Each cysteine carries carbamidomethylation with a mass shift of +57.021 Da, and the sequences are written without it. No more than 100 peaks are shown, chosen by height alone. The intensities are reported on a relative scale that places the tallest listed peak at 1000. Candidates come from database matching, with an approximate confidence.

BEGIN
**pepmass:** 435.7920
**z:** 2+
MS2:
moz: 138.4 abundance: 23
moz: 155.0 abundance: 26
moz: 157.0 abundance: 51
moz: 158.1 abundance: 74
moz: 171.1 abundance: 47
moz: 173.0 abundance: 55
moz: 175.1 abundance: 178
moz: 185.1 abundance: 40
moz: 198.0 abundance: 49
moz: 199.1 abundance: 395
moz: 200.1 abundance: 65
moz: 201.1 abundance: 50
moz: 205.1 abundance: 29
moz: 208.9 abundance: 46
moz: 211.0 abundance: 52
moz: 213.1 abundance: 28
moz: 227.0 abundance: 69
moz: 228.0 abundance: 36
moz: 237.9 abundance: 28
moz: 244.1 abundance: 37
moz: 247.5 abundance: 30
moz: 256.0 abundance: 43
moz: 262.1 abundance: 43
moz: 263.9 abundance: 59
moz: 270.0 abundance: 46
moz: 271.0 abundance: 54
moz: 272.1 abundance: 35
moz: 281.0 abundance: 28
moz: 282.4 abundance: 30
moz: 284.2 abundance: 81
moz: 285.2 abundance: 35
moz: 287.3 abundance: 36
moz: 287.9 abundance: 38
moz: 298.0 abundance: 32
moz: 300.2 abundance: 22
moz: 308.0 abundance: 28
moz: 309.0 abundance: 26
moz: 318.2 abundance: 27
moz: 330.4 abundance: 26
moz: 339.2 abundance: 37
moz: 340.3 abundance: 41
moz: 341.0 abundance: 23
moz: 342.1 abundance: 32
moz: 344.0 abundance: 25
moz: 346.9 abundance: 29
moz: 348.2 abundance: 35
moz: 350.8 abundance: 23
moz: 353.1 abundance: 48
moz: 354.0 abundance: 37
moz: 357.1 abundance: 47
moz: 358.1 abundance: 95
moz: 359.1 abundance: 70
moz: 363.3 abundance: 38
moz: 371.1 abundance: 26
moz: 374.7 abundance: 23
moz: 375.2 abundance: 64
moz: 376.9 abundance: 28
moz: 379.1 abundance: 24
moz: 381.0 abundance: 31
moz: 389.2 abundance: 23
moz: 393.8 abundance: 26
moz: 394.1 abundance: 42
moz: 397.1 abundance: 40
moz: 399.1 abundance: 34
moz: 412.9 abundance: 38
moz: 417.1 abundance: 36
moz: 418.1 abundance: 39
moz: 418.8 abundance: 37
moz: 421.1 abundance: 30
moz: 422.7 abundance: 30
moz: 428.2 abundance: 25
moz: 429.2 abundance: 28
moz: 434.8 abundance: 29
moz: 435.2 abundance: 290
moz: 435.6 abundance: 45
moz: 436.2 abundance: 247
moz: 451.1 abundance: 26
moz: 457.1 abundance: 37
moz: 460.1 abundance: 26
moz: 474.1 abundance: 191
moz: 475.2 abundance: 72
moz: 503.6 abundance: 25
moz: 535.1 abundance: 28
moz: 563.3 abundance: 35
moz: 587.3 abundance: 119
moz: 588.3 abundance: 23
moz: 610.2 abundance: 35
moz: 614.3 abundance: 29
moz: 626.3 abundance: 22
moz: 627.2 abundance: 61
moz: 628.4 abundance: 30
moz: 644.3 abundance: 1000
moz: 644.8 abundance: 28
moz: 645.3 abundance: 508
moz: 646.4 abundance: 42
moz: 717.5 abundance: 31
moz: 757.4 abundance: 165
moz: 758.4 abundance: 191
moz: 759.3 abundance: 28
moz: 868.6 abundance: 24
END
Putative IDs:
1. LLGLVSLR - near certain, 99%
Modifications: none
Calculated mass: 869.5698 Da
Error: -0.4 ppm
Matched intensity: 39%
Protein: MotA/TolQ/ExbB proton channel domain-containing protein (Tery_2737, Q111A3)
Protein's organism: Trichodesmium erythraeum
Measured neutral mass: 869.569 Da
Order not shown by the fragments: S6-L7
Ion assignments: 175.1 y1, 375.2 y3, 474.1 y4, 587.3 y5, 644.3 y6, 757.4 y7, 227.0 b2, 284.2 b3, 397.1 b4, 157.0 y1-18, 357.1 y3-18, 358.1 y3-17, 626.3 y6-18, 199.1 a2, 475.2 y4 isotope, 588.3 y5 isotope

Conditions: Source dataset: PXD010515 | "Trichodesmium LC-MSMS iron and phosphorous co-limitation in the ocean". The sample under study is from Trichodesmium erythraeum IMS101. Experimental condition: strain: IMS101. The digest was prepared with trypsin. Acquired on Orbitrap Fusion. Fragment m/z values are accurate only to about 0.5.